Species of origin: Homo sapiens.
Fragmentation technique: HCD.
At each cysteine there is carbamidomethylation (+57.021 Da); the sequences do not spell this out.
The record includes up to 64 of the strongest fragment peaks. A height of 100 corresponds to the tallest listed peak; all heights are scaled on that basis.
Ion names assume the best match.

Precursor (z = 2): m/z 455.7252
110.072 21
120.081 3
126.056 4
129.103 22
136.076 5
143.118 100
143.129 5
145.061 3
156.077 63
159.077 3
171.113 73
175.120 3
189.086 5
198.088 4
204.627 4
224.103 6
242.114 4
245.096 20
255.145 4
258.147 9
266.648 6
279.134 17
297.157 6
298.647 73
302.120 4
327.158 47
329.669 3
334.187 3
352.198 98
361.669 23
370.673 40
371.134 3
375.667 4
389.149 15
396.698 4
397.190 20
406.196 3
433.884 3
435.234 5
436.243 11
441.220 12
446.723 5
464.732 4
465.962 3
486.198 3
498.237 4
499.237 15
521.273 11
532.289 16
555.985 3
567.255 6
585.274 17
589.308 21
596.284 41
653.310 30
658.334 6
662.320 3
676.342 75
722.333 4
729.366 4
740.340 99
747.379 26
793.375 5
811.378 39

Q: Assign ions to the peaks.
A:
156.077  y1+
255.145  y2+
352.198  y3+
499.237  y4+
596.284  y5+
298.647  y5++
653.310  y6+
327.158  y6++
740.340  y7+
370.673  y7++
811.378  y8+
406.196  y8++
171.113  b2+
258.147  b3+
334.187  y3-H2O+
435.234  y4-CH4SO+
532.289  y5-CH4SO+
266.648  y5-CH4SO++
589.308  y6-CH4SO+
676.342  y7-CH4SO+
722.333  y7-H2O+
361.669  y7-H2O++
747.379  y8-CH4SO+
397.190  y8-H2O++
297.157  b4-H2O+
143.118  a2+
446.723  parent-H2O++
145.061  internal SG
159.077  internal AS
224.103  internal SGP-H2O
242.114  internal SGP
245.096  internal PM[Oxidation]
302.120  internal GPM[Oxidation]
389.149  internal SGPM[Oxidation]
441.220  internal PM[Oxidation]PV
110.072  H immonium

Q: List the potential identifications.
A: VASGPM[Oxidation]PVH
ID confidence: secure, 99%
Not ruled out: none found